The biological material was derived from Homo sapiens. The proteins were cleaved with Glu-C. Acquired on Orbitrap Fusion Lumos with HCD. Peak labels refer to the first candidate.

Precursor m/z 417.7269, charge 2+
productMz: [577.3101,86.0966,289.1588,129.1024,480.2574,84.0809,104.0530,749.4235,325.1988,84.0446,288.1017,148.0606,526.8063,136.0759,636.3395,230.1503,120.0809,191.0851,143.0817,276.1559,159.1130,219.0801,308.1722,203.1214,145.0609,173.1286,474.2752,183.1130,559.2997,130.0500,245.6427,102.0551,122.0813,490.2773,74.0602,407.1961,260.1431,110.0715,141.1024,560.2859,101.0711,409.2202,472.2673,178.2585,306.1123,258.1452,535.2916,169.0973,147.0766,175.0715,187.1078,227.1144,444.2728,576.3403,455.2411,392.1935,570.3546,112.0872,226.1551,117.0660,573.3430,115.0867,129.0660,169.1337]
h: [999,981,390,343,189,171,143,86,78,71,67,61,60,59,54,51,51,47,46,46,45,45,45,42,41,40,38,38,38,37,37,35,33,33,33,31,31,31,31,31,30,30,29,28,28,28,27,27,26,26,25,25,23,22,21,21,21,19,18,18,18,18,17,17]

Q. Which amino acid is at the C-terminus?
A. Serine (S).

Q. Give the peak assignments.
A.
577.31 y5
86.10 imm. L/I
289.16 y5(2+)
480.26 y4
325.20 int. PAR
230.15 a3
120.08 imm. F
145.06 b2
559.30 y5-H2O
141.10 int. PA-CO
560.29 y5-NH3
409.22 y3
472.27 int. PARF
258.15 b3
169.10 int. PA
392.19 y3-NH3
112.09 imm. R-NH3
117.07 a2

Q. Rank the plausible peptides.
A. SGIPARFS [98%]